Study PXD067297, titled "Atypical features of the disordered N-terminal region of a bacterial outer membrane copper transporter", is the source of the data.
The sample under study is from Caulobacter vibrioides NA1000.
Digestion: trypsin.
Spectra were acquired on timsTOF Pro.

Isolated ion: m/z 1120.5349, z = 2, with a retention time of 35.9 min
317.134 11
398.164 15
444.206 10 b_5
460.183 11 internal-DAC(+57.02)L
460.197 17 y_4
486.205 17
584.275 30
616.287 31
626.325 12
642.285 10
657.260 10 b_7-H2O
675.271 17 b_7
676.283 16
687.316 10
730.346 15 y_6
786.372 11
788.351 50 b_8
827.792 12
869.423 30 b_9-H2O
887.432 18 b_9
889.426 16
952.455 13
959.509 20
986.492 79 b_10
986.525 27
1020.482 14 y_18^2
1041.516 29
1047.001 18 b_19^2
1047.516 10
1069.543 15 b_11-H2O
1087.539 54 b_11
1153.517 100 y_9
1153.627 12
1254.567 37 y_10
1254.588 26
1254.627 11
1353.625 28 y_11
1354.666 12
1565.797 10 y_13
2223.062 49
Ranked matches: {"TVGADAC(+57.02)LVVTPYYNRPSQE": "99%"}
Modifications: carbamidomethylation on C7; Chemical formula: C97H150N26O33S; Precursor mass error: -1.2 ppm; Intensity explained: 57%; Cleavages seen: 10 of 19; Precursor neutral mass: 2239.055 Da; Peptide ends: one end was not made by the enzyme; Stretches of unproven order: T1-V2, G3-D5, A6-C7, P12-Y14, N15-R16, P17-Q19